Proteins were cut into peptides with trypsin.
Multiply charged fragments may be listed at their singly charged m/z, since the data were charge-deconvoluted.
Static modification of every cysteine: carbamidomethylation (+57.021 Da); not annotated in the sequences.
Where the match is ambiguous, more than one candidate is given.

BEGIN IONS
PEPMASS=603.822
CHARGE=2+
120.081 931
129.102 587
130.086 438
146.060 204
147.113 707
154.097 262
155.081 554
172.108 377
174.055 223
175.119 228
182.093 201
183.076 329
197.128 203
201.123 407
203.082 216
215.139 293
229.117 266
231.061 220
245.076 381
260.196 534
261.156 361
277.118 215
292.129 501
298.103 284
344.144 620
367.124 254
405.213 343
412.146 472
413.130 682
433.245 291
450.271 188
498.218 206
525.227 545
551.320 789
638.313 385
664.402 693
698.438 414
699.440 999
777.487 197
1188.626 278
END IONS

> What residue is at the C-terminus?
The residue is lysine (K).

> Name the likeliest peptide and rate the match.
QADDIITW(kyn)LK
Reliability: strong, 90%

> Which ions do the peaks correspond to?
147.113  y1
260.196  y2
450.271  y3
551.320  y4
664.402  y5
777.487  y6
129.102  y1-H2O
130.086  y1-NH3
433.245  y3-NH3
182.093  b2-H2O
183.076  b2-NH3
298.103  b3-NH3
412.146  b4-H2O
413.130  b4-NH3
525.227  b5-H2O
638.313  b6-H2O
172.108  a2
197.128  int(IT-H2O)
201.123  int(DI-CO)
215.139  int(IT)
229.117  int(DI)
231.061  int(DD)
292.129  int(TW(kyn))
344.144  int(DDI)
405.213  int(ITW(kyn))

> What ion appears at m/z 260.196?
m/z 260.196: y2, the last 2 residues (LK), charge 1+.

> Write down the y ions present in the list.
y1, y2, y3, y4, y5 and y6.

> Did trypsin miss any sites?
Count: 0.

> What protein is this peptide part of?
Protein disulfide-isomerase (SFRICE_018487, A0A2H1VU96, Spodoptera frugiperda), residues 118 to 127 (not unique: other genes encoding it, 2).